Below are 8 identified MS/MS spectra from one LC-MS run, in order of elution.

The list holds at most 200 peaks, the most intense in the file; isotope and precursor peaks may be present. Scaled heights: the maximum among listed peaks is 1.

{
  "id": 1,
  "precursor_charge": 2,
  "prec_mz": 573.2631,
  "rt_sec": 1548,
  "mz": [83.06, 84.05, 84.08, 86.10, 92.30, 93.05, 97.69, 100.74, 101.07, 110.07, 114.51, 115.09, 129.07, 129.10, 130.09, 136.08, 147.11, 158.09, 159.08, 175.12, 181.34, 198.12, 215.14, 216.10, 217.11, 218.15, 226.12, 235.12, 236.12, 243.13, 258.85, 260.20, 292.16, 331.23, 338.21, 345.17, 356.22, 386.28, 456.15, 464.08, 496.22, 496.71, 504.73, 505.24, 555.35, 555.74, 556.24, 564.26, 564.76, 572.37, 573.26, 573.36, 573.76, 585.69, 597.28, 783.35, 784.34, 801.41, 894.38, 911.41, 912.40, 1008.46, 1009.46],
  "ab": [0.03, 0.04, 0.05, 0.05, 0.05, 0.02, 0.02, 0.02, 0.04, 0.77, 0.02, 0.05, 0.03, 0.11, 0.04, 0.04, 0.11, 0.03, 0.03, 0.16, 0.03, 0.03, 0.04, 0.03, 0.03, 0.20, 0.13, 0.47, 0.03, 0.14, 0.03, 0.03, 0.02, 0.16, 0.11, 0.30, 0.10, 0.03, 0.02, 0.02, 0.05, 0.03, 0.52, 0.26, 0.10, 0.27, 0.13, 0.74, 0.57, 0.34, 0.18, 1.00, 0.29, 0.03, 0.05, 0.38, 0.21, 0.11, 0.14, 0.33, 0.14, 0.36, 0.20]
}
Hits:
1) HPQGEQMYR (secure, 99%)
Chemical formula: C48H72N16O15S
Fragment annotation: Imm-H (110.07) | precursor-H2O²⁺ (564.26) | precursor-H2O²⁺ M+1 (564.76) | y8²⁺ (504.73) | b2 (235.12) | y6 (783.35) | y8 (1008.46) | y7 (911.41) | b3-H2O (345.17) | y8²⁺ M+1 (505.24) | y6 M+1 (784.34) | y8 M+1 (1009.46) | precursor²⁺ (573.26) | y1 (175.12) | y7-NH3 (894.38) | internal-PQ (226.12) | y8-NH3²⁺ (496.22) | y4 (597.28) | Imm-Q (101.07) | Imm-Y (136.08) | Imm-E-H2O (84.05) | b2-H2O (217.11) | internal-PQ-CO (198.12) | b2 M+1 (236.12) | y1-NH3 (158.09)

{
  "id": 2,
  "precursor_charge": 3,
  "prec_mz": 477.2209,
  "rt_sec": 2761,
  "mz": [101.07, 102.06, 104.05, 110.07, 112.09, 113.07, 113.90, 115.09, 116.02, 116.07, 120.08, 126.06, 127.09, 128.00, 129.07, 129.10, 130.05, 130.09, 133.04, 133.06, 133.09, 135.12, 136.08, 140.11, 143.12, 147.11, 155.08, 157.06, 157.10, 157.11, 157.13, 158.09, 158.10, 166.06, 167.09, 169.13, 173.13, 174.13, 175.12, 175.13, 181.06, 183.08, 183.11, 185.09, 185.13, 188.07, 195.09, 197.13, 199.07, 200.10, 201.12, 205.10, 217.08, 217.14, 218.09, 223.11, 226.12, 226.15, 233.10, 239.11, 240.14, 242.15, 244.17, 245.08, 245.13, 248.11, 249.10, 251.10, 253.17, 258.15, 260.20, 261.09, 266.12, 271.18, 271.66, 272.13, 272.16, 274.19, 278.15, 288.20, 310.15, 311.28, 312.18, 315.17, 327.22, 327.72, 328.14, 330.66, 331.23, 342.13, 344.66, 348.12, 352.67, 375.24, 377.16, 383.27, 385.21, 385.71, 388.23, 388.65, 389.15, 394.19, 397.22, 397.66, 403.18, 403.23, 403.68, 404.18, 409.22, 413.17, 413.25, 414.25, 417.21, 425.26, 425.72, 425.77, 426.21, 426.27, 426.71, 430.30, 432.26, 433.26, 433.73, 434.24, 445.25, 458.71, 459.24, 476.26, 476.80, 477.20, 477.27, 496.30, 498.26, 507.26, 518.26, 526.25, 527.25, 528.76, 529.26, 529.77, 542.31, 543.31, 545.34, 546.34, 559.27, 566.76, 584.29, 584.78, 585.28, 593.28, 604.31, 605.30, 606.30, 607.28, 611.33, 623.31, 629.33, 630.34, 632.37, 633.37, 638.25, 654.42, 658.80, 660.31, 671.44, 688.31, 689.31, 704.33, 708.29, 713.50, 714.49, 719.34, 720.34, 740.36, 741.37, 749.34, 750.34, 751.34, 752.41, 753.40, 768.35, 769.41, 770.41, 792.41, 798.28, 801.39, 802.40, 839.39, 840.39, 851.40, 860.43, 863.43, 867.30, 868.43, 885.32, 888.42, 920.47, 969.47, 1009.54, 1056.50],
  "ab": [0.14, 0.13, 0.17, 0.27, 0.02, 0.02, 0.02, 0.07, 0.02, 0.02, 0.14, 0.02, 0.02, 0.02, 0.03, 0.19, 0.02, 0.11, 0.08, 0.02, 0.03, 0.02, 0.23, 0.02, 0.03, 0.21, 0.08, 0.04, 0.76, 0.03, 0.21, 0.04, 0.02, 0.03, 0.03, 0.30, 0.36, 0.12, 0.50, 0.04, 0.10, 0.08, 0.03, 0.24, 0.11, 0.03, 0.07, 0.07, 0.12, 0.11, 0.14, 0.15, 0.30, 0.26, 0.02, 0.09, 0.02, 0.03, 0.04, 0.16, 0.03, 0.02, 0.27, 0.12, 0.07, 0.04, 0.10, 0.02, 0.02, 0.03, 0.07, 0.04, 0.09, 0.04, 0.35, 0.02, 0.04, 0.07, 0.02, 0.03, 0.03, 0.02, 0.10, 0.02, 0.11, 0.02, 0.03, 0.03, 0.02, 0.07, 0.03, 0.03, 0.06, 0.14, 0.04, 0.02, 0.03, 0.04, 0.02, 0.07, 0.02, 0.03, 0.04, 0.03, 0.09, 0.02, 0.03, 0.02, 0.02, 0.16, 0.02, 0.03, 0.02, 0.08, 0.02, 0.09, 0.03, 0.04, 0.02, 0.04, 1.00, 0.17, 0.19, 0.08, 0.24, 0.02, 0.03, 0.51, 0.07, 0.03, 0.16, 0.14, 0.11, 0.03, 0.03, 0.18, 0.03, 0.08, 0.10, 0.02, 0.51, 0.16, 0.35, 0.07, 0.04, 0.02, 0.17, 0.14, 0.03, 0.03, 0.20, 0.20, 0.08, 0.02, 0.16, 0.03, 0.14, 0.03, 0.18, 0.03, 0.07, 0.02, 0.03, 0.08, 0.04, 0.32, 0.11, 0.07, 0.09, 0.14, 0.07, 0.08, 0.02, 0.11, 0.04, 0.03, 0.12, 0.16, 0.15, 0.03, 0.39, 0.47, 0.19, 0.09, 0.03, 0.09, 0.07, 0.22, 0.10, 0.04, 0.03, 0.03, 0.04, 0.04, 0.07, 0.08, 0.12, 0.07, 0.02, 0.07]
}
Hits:
1) DEQHQC[Carbamidomethyl]SLGSLR (secure, 99%)
Chemical formula: C56H92N20O22S
Fragment annotation: y4 (432.26) | y1 (175.12) | y5 (545.34) | a2 (217.08) | Imm-H (110.07) | y6 (632.37) | y4 M+1 (433.26) | y10-H2O²⁺ (584.29) | y10-H2O²⁺ M+1 (584.78) | y3 (375.24) | Imm-Q (101.07) | Imm-E (102.06) | b2 (245.08) | y8 (920.47) | y9²⁺ (529.26) | y7 (792.41) | Imm-C(cam) (133.04) | y5 M+1 (546.34) | b7 (885.32) | b5 (638.25) | y1-NH3 (158.09) | y2-NH3 (271.18) | b7-H2O (867.30) | y1-H2O (157.11) | y6 M+1 (633.37) | y2 (288.20) | internal-SLG (258.15) | y4-H2O (414.25) | internal-SLG-H2O (240.14) | y10-H2O²⁺ M+2 (585.28) | internal-QHQ (394.19) | b6 (798.28) | y9²⁺ M+1 (529.77) | Imm-R-NH3 (112.09) | a2 M+1 (218.09)

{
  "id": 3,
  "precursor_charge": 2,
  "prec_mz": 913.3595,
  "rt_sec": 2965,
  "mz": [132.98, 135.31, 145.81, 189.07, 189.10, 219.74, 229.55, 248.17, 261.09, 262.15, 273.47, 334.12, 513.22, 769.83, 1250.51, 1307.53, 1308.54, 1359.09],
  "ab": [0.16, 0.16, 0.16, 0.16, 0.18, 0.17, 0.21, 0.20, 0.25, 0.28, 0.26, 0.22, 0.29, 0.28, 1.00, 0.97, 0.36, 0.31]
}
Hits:
1) MEEEGSEDNGLEEDSR (probable, 90%)
Chemical formula: C69H108N20O36S
Fragment annotation: y11 (1250.51) | y12 (1307.53) | y12 M+1 (1308.54) | y2 (262.15) | b2 (261.09)

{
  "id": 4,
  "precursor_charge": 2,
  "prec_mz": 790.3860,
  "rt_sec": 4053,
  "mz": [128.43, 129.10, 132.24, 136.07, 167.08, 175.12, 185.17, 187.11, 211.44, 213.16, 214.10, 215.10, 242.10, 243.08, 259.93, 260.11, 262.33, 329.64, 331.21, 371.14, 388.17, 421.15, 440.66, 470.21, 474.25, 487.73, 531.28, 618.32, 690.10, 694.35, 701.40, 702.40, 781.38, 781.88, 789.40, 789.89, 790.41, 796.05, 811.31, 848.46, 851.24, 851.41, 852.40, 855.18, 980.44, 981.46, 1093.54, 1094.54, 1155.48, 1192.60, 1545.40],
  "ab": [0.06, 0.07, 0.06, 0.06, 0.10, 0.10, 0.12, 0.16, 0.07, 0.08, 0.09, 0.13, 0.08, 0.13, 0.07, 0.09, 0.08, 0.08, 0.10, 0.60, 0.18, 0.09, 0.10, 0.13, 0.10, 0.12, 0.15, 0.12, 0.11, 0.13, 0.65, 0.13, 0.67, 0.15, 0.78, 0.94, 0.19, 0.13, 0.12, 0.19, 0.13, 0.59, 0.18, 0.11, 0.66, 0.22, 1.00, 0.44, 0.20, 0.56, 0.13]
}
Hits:
1) QMQVLESC[Carbamidomethyl]TATVGR (secure, 99%)
Chemical formula: C63H110N20O23S2
Fragment annotation: y10 (1093.54) | precursor-H2O²⁺ (781.38) | y9 (980.44) | b3-NH3 (371.14) | y8 (851.41) | y11 (1192.60) | y10 M+1 (1094.54) | b3 (388.17) | y8 M+1 (852.40) | precursor-NH3²⁺ (781.88) | b2-NH3 (243.08) | b4-NH3 (470.21) | internal-VL-CO (185.17) | y1 (175.12) | y3 (331.21) | b2 (260.11) | internal-VL (213.16) | b2-H2O (242.10)

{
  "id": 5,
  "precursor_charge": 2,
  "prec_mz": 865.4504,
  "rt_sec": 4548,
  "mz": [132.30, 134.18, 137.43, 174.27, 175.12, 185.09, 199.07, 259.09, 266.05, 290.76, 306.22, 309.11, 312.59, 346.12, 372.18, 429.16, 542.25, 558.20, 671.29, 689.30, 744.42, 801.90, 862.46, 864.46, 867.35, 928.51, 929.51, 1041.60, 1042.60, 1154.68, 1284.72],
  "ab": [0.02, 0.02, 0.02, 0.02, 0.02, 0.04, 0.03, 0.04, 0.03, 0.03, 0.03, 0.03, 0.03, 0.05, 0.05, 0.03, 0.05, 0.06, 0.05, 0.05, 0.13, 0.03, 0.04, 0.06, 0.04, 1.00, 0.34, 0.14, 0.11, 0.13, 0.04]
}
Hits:
1) ETSEELLPSPTATQVK (probable, 90%)
Chemical formula: C74H124N18O29
Fragment annotation: y9 (928.51) | y9 M+1 (929.51) | y10 (1041.60) | y11 (1154.68) | y7 (744.42) | y10 M+1 (1042.60) | b5-H2O (558.20) | b6-H2O (671.29) | internal-SEE (346.12) | b6 (689.30) | internal-EEL (372.18) | internal-EE (259.09) | internal-PS (185.09) | b4-H2O (429.16)

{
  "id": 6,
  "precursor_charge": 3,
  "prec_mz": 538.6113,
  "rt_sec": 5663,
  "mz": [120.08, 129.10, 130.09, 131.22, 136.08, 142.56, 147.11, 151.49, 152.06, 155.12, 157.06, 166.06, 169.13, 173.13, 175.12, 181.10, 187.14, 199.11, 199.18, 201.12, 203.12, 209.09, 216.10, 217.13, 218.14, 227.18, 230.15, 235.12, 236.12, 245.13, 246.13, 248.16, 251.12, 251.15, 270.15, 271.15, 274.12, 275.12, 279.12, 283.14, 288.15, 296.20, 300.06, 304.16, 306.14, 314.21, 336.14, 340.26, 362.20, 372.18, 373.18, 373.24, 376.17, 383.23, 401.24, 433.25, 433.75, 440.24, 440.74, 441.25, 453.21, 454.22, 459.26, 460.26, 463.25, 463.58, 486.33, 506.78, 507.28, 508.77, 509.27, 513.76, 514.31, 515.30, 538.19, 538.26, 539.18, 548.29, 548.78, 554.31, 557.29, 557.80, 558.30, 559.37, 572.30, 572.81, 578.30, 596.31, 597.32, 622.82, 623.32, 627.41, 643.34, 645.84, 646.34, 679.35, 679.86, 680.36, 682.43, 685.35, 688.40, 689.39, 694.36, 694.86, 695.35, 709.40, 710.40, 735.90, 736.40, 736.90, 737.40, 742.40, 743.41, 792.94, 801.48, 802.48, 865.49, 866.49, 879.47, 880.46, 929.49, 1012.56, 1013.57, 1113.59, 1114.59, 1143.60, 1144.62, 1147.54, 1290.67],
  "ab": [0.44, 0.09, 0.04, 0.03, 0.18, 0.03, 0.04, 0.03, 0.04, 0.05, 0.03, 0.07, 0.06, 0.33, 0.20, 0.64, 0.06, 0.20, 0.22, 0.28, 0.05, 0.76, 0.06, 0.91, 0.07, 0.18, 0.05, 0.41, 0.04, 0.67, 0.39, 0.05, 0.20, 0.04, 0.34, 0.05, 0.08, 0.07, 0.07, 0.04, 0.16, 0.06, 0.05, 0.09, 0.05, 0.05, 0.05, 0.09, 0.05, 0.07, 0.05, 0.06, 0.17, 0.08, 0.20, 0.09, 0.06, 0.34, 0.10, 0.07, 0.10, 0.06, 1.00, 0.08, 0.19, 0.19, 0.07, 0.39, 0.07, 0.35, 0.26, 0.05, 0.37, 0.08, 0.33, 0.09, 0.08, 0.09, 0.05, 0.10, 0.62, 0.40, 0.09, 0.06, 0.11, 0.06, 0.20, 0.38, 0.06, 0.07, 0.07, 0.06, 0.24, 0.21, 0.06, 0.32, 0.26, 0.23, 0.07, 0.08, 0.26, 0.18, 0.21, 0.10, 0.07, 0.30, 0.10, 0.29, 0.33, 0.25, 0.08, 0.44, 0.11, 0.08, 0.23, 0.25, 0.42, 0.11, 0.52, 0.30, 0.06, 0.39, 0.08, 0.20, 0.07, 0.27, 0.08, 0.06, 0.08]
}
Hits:
1) EPPFMFGVLHPNTK (secure, 99%)
Chemical formula: C76H112N18O19S
Fragment annotation: y4 (459.26) | b2-H2O (209.09) | Imm-F (120.08) | y8 (865.49) | y9²⁺ (506.78) | y9 (1012.56) | y5 (596.31) | y6 (709.40) | y10 (1143.60) | y11²⁺ (645.84) | y12²⁺ (694.36) | y5-H2O (578.30) | a2 (199.11) | y12³⁺ (463.25) | y12³⁺ M+1 (463.58) | internal-PFM (376.17) | y10²⁺ (572.30) | y8 M+1 (866.49) | y12²⁺ M+1 (694.86) | b4-H2O (453.21) | y6 M+1 (710.40) | y1-H2O (129.10) | internal-FGV (304.16) | y8²⁺ (433.25) | y11 (1290.67) | y4 M+1 (460.26) | y9²⁺ M+1 (507.28) | y4-H2O (441.25) | y11²⁺ M+1 (646.34) | y10²⁺ M+1 (572.81) | y5 M+1 (597.32) | b4-H2O M+1 (454.22) | y8²⁺ M+1 (433.75) | y2 (248.16) | internal-MFG (336.14) | y2-H2O (230.15) | b3-H2O (306.14) | y3 (362.20) | y1 (147.11) | y1-NH3 (130.09)

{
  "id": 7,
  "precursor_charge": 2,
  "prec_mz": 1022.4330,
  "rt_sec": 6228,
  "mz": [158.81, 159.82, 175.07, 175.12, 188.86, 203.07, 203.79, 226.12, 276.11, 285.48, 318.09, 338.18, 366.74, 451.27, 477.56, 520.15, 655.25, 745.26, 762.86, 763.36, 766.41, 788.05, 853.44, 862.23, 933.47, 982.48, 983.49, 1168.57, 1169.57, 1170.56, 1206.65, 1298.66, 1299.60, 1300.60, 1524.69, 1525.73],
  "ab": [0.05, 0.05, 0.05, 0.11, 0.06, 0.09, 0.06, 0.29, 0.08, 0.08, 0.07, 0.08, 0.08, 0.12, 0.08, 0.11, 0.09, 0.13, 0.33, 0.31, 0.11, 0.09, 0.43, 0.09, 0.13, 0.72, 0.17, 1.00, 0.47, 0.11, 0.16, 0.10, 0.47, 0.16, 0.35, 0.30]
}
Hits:
1) DSSDDPQMWESSEVLYR (secure, 99%)
Chemical formula: C86H126N22O34S
Fragment annotation: y9 (1168.57) | y8 (982.48) | y9 M+1 (1169.57) | y10 (1299.60) | y7 (853.44) | y12 (1524.69) | y12²⁺ (762.86) | y12²⁺ M+1 (763.36) | internal-PQ (226.12) | y8 M+1 (983.49) | y10 M+1 (1300.60) | b7 (745.26) | y3 (451.27) | y1 (175.12) | y6 (766.41) | b5 (520.15) | b2 (203.07) | y2 (338.18) | internal-SDD (318.09) | a2 (175.07)

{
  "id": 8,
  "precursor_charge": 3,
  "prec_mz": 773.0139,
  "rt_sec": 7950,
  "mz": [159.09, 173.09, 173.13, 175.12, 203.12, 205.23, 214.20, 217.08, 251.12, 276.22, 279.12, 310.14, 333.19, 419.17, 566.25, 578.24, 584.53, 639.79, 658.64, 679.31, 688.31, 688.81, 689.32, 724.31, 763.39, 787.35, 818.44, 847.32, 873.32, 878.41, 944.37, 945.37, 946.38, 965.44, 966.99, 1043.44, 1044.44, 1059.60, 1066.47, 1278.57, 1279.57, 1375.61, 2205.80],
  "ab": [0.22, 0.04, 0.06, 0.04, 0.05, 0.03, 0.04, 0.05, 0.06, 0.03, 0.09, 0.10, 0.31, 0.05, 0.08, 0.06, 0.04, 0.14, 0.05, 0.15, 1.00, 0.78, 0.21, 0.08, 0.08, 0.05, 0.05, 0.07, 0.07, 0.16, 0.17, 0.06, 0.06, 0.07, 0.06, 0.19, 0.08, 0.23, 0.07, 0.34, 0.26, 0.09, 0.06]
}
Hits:
1) FMVQSMFAPPDTSDMEAVWK (probable, 90%)
Chemical formula: C104H153N23O31S3
Fragment annotation: y12²⁺ (688.31) | y12²⁺ M+1 (688.81) | y11 (1278.57) | y2 (333.19) | y11 M+1 (1279.57) | Imm-W (159.09) | y12²⁺ M+2 (689.32) | y7 (878.41) | y12-H2O²⁺ (679.31) | y11²⁺ (639.79) | internal-PPD (310.14) | y12 (1375.61) | b2 (279.12) | b6 (724.31) | y6 (763.39) | y9 (1066.47) | y8 (965.44) | a2 (251.12) | internal-DT (217.08)

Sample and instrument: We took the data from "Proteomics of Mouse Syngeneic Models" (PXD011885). The biological source of the sample is Mus musculus. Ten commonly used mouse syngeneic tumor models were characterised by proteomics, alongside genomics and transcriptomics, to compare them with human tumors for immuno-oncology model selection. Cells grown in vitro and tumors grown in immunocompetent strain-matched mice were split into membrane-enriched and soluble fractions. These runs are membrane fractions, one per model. Experimental condition: strain: EMT6; tumor type: breast cancer; extract: membrane-enriched fraction. Digestion: trypsin. Run on Q Exactive, fragmented with HCD.